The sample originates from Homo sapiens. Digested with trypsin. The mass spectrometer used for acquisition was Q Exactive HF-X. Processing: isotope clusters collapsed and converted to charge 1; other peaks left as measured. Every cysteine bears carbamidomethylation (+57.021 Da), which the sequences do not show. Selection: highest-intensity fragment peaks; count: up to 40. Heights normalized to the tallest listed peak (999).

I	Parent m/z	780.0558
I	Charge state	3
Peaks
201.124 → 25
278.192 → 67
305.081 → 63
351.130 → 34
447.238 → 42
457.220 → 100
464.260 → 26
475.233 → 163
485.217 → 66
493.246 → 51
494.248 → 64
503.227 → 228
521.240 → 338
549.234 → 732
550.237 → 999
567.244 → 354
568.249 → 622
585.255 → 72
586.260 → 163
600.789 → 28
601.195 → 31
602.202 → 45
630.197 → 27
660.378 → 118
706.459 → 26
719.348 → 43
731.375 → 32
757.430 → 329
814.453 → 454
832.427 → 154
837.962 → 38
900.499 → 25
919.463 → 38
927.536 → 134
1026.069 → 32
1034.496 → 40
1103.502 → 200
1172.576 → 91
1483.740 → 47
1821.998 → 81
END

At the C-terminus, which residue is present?
Arginine (R)

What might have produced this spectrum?
R(+6)ETYYLSDS(ph)PLLGPPVGEPR(+6) (prob. 99%)

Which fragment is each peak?
278.192 is y2, 464.260 is y4, 600.789 is b10-H3PO4^2+, 660.378 is y6, 719.348 is b5, 757.430 is y7, 814.453 is y8, 832.427 is b6, 919.463 is b7, 927.536 is y9, 1034.496 is b8, 1103.502 is b9-H3PO4

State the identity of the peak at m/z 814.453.
The ion observed at m/z 814.453 is y8. It represents the last 8 residues (GPPVGEPR), charge 1+.

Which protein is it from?
G2 and S phase-expressed protein 1 (GTSE1, Q9NYZ3), residues 163 to 182.

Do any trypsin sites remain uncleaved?
None present.